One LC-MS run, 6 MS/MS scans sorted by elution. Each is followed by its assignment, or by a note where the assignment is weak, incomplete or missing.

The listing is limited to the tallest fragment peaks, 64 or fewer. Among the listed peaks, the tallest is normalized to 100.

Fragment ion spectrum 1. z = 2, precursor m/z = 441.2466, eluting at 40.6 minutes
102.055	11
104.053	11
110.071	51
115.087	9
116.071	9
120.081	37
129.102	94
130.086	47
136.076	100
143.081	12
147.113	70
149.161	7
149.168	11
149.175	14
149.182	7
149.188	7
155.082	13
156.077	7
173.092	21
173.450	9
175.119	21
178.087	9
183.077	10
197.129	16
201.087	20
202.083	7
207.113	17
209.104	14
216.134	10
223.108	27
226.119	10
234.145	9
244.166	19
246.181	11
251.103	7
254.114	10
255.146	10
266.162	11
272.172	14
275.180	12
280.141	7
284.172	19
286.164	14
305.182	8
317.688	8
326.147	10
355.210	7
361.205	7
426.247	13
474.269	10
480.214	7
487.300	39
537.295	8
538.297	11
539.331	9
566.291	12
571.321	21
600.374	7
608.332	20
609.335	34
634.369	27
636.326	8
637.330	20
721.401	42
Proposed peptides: {"EAAALAAHK": "confident, 99%"}
Modifications: none
Chemical formula: C38H64N12O12
Monoisotopic mass: 880.4767 Da
Mass error: +2.2 ppm
Bonds covered: 6 of 8
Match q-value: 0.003
Peak annotations: {"102.06": "a1", "110.07": "immonium H", "129.10": "y1-18", "130.09": "y1-17", "147.11": "y1", "173.09": "a2", "183.08": "b2-18", "201.09": "b2", "254.11": "b3-18", "266.16": "y2-18", "280.14": "int. AAH", "284.17": "y2", "355.21": "y3", "426.25": "y4", "539.33": "y5"}

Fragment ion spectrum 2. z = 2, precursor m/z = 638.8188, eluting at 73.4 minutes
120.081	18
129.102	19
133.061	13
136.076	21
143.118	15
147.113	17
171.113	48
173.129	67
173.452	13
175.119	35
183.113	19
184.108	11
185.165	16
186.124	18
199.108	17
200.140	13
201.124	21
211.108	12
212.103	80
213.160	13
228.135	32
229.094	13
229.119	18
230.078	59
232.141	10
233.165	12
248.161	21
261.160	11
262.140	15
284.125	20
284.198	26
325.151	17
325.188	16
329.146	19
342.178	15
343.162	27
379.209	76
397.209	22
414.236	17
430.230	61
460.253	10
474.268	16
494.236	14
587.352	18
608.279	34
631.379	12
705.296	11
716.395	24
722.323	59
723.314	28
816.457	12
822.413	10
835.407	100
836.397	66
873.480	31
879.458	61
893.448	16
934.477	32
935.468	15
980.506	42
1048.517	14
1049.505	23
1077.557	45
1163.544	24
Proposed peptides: {"LNN(deam)VLNNDFGR": "tentative, 60%", "LN(deam)NVLNNDFGR": "doubtful, 35%"}
The site of the modification is ambiguous.
Peak annotations for the first candidate: {"120.08": "immonium F", "175.12": "y1", "200.14": "a2", "211.11": "b2-17", "228.14": "b2", "232.14": "y2", "325.15": "b3-18", "329.15": "int. NN(deam)V", "342.18": "int. LNN", "343.16": "b3", "379.21": "y3", "494.24": "y4", "608.28": "y5", "705.30": "y6-17", "722.32": "y6", "835.41": "y7", "934.48": "y8", "1049.51": "y9", "1163.54": "y10"}

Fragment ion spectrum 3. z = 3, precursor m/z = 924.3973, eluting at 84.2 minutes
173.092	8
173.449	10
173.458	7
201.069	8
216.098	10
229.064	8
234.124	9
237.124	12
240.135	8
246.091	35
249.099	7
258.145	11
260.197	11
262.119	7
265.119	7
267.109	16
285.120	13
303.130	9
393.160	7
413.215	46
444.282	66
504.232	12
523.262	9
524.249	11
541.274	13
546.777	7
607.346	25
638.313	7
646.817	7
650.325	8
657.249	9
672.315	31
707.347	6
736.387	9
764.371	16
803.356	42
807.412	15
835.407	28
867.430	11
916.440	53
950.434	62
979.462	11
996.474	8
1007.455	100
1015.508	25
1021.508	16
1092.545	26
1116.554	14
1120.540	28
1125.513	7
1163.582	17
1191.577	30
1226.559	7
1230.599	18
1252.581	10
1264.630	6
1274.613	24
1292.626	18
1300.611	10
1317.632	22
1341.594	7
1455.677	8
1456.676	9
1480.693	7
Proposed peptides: {"ADGC(cam)LLFM(ox)MNFNDTEEMEYPSLK": "tentative, 50%", "ADGC(cam)LLFMM(ox)NFNDTEEMEYPSLK": "tentative, 40%"}
The site of the modification is ambiguous.
Peak annotations for the first candidate: {"216.10": "a3", "260.20": "y2", "444.28": "y4", "607.35": "y5", "736.39": "y6", "867.43": "y7", "996.47": "y8", "1125.51": "y9", "1226.56": "y10", "1341.59": "y11"}

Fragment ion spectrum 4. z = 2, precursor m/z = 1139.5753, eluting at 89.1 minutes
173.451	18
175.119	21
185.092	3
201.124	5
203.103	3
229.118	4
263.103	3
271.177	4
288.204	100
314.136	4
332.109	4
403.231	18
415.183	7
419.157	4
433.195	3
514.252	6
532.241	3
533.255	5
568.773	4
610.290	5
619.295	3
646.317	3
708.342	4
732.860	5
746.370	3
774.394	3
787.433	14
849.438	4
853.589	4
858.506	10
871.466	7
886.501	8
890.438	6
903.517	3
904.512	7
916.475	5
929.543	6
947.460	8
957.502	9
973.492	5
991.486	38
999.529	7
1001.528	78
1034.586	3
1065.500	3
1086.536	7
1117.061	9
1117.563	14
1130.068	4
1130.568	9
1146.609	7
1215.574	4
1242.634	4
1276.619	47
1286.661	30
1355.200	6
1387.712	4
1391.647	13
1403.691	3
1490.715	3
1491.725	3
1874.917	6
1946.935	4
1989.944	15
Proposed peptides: {"TTETVVRVN(deam)GLDTPFGADDIR isolated at M+1": "fairly confident, 90%"}
Modifications: deamidation on N9
Chemical formula: C97H157N27O36
Monoisotopic mass: 2276.1285 Da
Bonds covered: 11 of 20
Peak annotations: {"175.12": "y1", "185.09": "b2-18", "201.12": "int. TV", "203.10": "b2", "229.12": "int. LD", "271.18": "y2-17", "288.20": "y2", "314.14": "b3-18", "403.23": "y3", "415.18": "b4-18", "433.20": "b4", "514.25": "b5-18", "646.32": "y6", "787.43": "b7", "858.51": "a8", "886.50": "b8", "890.44": "y8", "991.49": "y9", "1001.53": "b9", "1130.07": "precursor-18(2+)", "1130.57": "precursor-17(2+)", "1276.62": "y12", "1286.66": "b12", "1387.71": "b13", "1391.65": "y13", "1490.72": "y14", "1491.73": "y14+i", "1874.92": "b18", "1989.94": "b19"}

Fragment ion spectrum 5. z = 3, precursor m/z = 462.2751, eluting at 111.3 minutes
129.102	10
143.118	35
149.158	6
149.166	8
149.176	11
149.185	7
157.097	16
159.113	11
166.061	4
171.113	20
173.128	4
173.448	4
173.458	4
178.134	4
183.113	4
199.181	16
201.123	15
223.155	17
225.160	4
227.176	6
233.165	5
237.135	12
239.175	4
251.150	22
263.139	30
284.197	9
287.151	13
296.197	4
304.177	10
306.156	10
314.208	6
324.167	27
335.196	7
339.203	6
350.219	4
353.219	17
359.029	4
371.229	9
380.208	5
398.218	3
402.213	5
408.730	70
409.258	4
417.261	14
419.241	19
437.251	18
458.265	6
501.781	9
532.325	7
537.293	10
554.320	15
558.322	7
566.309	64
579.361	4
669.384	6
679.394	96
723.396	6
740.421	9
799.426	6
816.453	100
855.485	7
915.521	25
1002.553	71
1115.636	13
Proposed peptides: {"VGLISVHLFRPF": "confident, 99%"}
Modifications: none
Chemical formula: C68H105N17O14
Monoisotopic mass: 1383.8027 Da
Mass error: +0.6 ppm
Bonds covered: 9 of 11
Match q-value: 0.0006
Peak annotations: {"129.10": "a2", "143.12": "int. GL-28", "157.10": "b2", "171.11": "int. GL", "173.13": "int. IS-28", "183.11": "int. IS-18", "199.18": "int. LI-28", "201.12": "int. IS", "223.16": "int. HL-28", "227.18": "int. LI", "237.14": "int. VH", "251.15": "int. HL", "263.14": "y2", "284.20": "int. GLI", "296.20": "int. LIS-18", "304.18": "int. FR", "306.16": "int. SVH-18", "314.21": "int. LIS", "324.17": "int. SVH", "350.22": "int. VHL", "371.23": "int. GLIS", "398.22": "int. HLF", "402.21": "y3-17", "408.73": "y6(2+)", "417.26": "int. LFR", "419.24": "y3", "437.25": "int. ISVH", "458.27": "y7(2+)", "501.78": "y8(2+)", "554.32": "int. HLFR", "558.32": "y9(2+)", "566.31": "y4", "679.39": "y5", "799.43": "y6-17", "816.45": "y6", "915.52": "y7", "1002.55": "y8", "1115.64": "y9"}

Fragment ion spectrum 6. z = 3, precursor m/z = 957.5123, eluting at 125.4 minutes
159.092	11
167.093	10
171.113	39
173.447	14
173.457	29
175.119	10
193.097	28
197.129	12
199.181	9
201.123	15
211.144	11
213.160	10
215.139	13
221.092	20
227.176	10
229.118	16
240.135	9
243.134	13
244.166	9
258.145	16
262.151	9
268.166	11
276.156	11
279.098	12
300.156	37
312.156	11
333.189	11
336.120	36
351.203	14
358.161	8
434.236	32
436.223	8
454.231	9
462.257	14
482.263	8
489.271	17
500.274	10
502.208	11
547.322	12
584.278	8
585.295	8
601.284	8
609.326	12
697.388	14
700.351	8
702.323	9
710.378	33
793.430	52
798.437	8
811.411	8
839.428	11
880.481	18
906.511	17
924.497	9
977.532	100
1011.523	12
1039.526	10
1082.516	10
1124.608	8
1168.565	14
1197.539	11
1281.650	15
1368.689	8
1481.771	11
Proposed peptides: unknown

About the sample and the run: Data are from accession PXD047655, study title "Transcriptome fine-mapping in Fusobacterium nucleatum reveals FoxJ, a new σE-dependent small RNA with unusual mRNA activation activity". Species of origin: Fusobacterium nucleatum subsp. nucleatum ATCC 23726. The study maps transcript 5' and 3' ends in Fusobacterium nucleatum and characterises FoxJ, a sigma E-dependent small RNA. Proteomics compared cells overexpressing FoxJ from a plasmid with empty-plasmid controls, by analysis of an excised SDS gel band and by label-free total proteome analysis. Sample details: strain: ATCC 23726; material: cells; genome: NZ_CP028109.1. The peptides come from proteins digested with trypsin. Mass spectrometer Orbitrap Fusion, fragmentation HCD.